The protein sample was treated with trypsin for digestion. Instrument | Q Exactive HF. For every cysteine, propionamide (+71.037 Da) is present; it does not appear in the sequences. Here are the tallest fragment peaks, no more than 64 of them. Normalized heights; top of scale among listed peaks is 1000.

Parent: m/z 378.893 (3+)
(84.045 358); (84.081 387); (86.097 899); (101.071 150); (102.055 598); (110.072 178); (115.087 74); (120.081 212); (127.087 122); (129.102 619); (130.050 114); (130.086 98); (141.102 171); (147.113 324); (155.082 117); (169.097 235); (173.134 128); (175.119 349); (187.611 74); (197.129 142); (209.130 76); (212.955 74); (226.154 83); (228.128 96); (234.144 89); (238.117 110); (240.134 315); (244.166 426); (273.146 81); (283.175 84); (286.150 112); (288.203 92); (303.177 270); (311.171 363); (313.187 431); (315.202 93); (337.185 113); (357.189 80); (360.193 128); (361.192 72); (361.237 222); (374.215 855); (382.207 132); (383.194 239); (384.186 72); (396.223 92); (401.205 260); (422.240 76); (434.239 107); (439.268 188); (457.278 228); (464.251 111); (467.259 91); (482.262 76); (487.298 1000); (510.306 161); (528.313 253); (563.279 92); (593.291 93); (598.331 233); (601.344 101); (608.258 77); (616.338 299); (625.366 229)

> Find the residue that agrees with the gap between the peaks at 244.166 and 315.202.
The peaks are 71.036 apart, matching alanine (A) with residue mass 71.037.

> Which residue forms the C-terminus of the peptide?
Lysine (K)

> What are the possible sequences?
AKPAAAPAAAAPK
P(correct): 0.99
Next best: none in contention

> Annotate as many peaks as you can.
129.102  y1-H2O+
313.187  y7++
244.166  y2+
84.081  imm. K-NH3
147.113  y1+
528.313  y6+
625.366  y7+
457.278  y5+
439.268  b5+
510.306  b6+
130.086  y1-NH3+
315.202  y3+
226.154  y2-H2O+
422.240  b5-NH3+

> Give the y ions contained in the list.
y1, y2, y3, y5, y6 and y7.

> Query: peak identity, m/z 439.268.
The identity of the m/z 439.268 peak is b5+: the first 5 residues (AKPAA), charge 1+.